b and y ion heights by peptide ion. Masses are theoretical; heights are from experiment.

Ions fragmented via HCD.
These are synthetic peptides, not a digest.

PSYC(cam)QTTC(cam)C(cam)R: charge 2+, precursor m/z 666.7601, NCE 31
175.12	10	y1
185.09	55	b2
335.15	12	y2
348.16	18	b3
493.19	18	y7^2
495.18	20	y3
508.19	12	b4
574.72	13	y8^2
596.23	37	y4
618.23	5	y9^2
636.24	8	b5
697.28	76	y5
737.29	3	b6
825.33	77	y6
985.36	100	y7
1148.43	79	y8
1235.46	87	y9

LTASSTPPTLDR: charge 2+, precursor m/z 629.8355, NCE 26
175.12	3	y1
215.14	18	b2
286.18	2	b3
290.15	1	y2
349.70	10	y6^2
373.21	8	b4
400.22	1	y7^2
460.24	2	b5
522.77	2	y10^2
561.29	4	b6
573.29	2	y11^2
601.33	6	y5
698.38	100	y6
799.43	23	y7
886.46	23	y8
973.49	27	y9
1044.53	36	y10
1145.58	3	y11

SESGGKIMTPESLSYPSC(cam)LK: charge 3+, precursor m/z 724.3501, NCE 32
147.11	11	y1
217.08	32	b2
260.20	4	y2
302.66	9	y5^2
304.11	4	b3
330.17	5	b7^2
420.23	7	y3
507.26	7	y4
546.25	5	b6
602.78	3	b12^2
604.31	100	y5
640.81	10	y11^2
659.34	11	b7
767.38	37	y6
790.38	10	b8
854.41	65	y7
891.42	35	b9
967.49	10	y8
977.98	5	y18^2
988.48	6	b10
1054.52	19	y9
1117.52	3	b11
1183.57	6	y10
1204.55	10	b12
1280.62	10	y11

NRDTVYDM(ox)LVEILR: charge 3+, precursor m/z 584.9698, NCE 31
175.12	23	y1
288.20	8	y2
315.20	4	y5^2
401.29	21	y3
432.70	15	b7^2
487.23	10	b4
506.21	13	b8^2
530.33	100	y4
586.29	59	b5
629.40	92	y5
742.48	34	y6
749.36	16	b6
864.38	44	b7
889.52	4	y7
1004.54	3	y8
1011.42	33	b8
1124.50	13	b9

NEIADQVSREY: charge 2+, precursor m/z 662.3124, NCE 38
182.08	3	y1
244.09	100	b2
357.18	28	b3
391.20	3	y6^2
428.21	5	b4
467.22	8	y3
554.26	29	y4
653.33	20	y5
781.38	53	y6
896.41	37	y7
967.45	78	y8
1080.53	31	y9

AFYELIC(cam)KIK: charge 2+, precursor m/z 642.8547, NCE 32
147.11	29	y1
219.11	76	b2
260.20	15	y2
382.18	25	b3
387.75	5	y6^2
388.29	17	y3
452.27	8	y7^2
511.22	21	b4
533.80	79	y8^2
548.32	59	y4
607.34	37	y9^2
624.30	15	b5
661.41	64	y5
737.39	5	b6
774.49	84	y6
897.42	3	b7
903.53	83	y7
1025.51	2	b8
1066.60	100	y8
1138.60	10	b9
1213.66	2	y9

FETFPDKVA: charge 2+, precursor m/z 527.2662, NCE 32
189.12	7	y2
265.15	7	y5^2
277.12	87	b2
317.22	17	y3
338.69	2	y6^2
378.17	25	b3
432.25	6	y4
525.23	2	b4
529.30	100	y5
676.37	22	y6
737.31	1	b6
777.41	24	y7
865.41	3	b7
906.46	6	y8
964.48	2	b8

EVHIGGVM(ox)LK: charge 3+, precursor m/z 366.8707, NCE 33
147.11	58	y1
240.13	4	b4^2
253.65	5	y4^2
260.20	38	y2
297.16	4	b6^2
366.18	15	b3
407.23	100	y3
435.75	7	y8^2
506.30	11	y4
563.32	11	y5
593.30	2	b6
620.34	16	y6
733.43	5	y7